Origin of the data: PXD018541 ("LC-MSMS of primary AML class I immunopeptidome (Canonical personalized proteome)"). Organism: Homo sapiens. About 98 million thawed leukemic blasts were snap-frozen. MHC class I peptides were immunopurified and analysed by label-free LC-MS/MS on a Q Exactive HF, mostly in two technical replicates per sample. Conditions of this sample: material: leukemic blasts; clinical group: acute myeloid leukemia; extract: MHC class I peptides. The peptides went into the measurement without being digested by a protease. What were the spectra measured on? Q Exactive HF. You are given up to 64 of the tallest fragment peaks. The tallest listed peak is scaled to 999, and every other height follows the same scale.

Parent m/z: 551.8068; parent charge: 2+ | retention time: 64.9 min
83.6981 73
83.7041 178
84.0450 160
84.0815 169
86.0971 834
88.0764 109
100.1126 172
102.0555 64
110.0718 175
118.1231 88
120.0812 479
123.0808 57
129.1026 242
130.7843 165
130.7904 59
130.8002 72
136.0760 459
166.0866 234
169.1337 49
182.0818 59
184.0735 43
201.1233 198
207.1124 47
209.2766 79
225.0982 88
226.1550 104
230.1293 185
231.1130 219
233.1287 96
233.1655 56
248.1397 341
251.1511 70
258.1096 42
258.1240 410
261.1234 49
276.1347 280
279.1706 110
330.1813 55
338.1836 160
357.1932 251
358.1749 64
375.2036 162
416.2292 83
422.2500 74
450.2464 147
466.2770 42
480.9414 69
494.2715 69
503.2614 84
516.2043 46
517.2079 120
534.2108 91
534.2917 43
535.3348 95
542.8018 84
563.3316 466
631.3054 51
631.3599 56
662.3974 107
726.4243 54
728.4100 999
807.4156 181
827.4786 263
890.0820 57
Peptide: QFVPKSHLF
Probability: 99%
Not ruled out: none
Modifications: none
Monoisotopic mass: 1101.5971 Da
Share of listed intensity explained: 63%
Organism: Homo sapiens
Neutral mass: 1101.599 Da
Stretches of unproven order: Q1-F2
Fragment assignments: 84.0450 -> imm(Q-NH3); 84.0815 -> imm(K-NH3); 86.0971 -> imm(L/I); 110.0718 -> imm(H); 120.0812 -> imm(F); 166.0866 -> y1; 225.0982 -> int. SH; 226.1550 -> int. PK; 248.1397 -> a2; 251.1511 -> int. HL; 258.1240 -> b2-H2O; 276.1347 -> b2; 279.1706 -> y2; 338.1836 -> int. SHL; 357.1932 -> b3-H2O; 358.1749 -> b3-NH3; 375.2036 -> b3; 416.2292 -> y3; 450.2464 -> int. PKSH; 466.2770 -> int. KSHL; 503.2614 -> y4; 542.8018 -> precursor-H2O^2+; 563.3316 -> int. PKSHL; 631.3599 -> y5; 728.4100 -> y6; 807.4156 -> b7-NH3; 827.4786 -> y7